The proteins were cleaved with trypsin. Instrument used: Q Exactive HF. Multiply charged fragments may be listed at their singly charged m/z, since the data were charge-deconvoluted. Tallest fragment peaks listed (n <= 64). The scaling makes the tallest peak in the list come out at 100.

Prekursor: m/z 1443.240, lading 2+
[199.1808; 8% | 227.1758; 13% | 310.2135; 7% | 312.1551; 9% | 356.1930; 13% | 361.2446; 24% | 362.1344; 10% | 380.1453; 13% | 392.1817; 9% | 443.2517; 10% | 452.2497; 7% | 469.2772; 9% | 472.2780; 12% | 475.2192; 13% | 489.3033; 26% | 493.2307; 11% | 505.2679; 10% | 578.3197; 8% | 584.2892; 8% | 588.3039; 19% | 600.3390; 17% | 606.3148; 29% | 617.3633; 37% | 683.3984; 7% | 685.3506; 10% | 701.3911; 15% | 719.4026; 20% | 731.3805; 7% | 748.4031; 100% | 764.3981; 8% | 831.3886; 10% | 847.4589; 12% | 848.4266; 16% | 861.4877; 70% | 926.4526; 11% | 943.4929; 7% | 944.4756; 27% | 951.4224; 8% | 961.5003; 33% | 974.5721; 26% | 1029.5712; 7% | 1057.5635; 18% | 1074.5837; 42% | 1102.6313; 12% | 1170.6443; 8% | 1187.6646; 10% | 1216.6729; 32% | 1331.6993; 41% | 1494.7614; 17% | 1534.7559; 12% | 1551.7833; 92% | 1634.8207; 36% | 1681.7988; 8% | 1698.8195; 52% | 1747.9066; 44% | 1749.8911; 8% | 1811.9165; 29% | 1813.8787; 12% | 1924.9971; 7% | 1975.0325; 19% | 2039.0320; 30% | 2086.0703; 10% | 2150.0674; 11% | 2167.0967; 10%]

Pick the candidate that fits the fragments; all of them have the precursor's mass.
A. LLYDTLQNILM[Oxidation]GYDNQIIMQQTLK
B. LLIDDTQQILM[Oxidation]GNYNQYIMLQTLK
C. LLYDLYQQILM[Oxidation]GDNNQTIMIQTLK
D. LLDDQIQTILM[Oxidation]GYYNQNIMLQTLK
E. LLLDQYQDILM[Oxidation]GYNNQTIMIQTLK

A: LLYDTLQNILM[Oxidation]GYDNQIIMQQTLK.

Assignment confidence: very strong, 99%
What each peak is:
199.1808,a2
227.1758,b2
356.1930,int. LQN
361.2446,y3
362.1344,int. YDT-H2O
380.1453,int. YDT
392.1817,int. LYD
469.2772,int. LQNI
472.2780,y4-NH3
489.3033,y4
493.2307,int. LYDT
505.2679,b4
578.3197,a5
588.3039,b5-H2O
600.3390,y5-NH3
606.3148,b5
617.3633,y5
701.3911,b6-H2O
719.4026,b6
731.3805,y6-NH3
748.4031,y6
847.4589,b7
861.4877,y7
943.4929,b8-H2O
944.4756,b8-NH3
961.5003,b8
974.5721,y8
1057.5635,b9-NH3
1074.5837,b9
1102.6313,y9
1170.6443,b10-NH3
1187.6646,b10
1216.6729,y10
1331.6993,y11
1494.7614,y12
1534.7559,y13-NH3
1551.7833,y13
1634.8207,y14-CH4SO
1681.7988,y14-NH3
1698.8195,y14
1747.9066,y15-CH4SO
1811.9165,y15
1924.9971,y16
1975.0325,y17-CH4SO
2039.0320,y17
2150.0674,y18-NH3
2167.0967,y18